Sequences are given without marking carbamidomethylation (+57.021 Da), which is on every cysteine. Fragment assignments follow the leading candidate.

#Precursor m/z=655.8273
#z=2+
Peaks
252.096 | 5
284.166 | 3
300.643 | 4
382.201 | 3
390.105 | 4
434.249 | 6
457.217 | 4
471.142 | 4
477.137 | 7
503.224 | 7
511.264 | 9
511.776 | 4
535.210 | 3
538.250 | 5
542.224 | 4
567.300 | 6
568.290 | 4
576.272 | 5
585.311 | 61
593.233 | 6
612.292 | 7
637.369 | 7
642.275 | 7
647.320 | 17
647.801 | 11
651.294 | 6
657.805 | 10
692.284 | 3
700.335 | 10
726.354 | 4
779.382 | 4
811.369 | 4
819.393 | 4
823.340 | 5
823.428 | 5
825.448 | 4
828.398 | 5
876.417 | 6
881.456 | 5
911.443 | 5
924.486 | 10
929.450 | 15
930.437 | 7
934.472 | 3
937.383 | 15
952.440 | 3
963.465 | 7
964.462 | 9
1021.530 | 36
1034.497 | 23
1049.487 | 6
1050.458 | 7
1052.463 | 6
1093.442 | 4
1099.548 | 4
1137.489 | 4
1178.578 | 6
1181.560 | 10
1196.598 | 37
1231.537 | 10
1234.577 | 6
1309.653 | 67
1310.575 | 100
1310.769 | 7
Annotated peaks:
252.096	b3-NH3
284.166	y2
382.201	b4
568.290	y5-NH3
585.311	y5
612.292	int PGLTQD
647.320	precursor-NH3++
700.335	y6
811.369	y7-NH3
828.398	y7
911.443	y8-H2O
929.450	y8
1099.548	y10
1178.578	y11-H2O
1196.598	y11
Best hit: NPGLTQDPGFHK [secure, 99%]
PTMs: none
Chemical formula: C58H87N17O18
Precursor mass error: -1.1 ppm
Share of listed intensity explained: 27%
Bonds covered: 7 of 11
Species: Mus musculus
Measured neutral mass: 1309.640 Da
Order not fixed by the main ion series: G3-L4, P8-F10, H11-K12

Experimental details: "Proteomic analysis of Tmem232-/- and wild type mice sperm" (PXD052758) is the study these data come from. The specimen is from Mus musculus. The study asks how loss of the transmembrane protein TMEM232 causes immotile, malformed sperm and male infertility in mice. Sperm from caudal epididymides of three Tmem232 knockout and three wild-type adult mice were compared by TMT-labelled quantitative proteomics. The sample: material: sperm from caudal epididymis; time: 8 weeks old; multiplexed genotypes: Tmem232 knockout and wild type. Peptides were produced with trypsin as the protease. For these measurements the instrument was timsTOF Pro. These are deconvoluted peaks, so an ion of higher charge, the precursor included, can appear at its 1+ m/z.